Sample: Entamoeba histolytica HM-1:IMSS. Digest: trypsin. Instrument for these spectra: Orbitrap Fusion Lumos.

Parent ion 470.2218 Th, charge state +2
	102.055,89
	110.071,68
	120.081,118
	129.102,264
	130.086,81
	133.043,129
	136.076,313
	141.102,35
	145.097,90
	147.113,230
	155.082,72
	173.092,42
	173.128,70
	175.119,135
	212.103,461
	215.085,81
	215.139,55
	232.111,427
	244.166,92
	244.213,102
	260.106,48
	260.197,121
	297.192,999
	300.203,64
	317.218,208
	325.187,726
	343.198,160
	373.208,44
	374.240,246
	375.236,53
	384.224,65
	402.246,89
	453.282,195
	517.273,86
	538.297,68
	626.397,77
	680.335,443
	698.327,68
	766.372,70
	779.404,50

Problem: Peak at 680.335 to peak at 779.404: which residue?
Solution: The observed gap, 99.069, agrees with the residue mass of valine (V), 99.068.

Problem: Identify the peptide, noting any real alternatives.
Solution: C(cam)VYDNIR
Certainty: almost certain, 99%

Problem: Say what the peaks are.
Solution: {"133.043": "a1", "136.076": "Y immonium", "175.119": "y1", "232.111": "a2", "260.106": "b2", "402.246": "y3", "517.273": "y4", "680.335": "y5", "779.404": "y6"}

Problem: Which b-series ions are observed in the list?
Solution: b2.

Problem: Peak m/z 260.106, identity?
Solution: m/z 260.106 corresponds to b2, i.e. the first 2 residues (CV), charge 1+.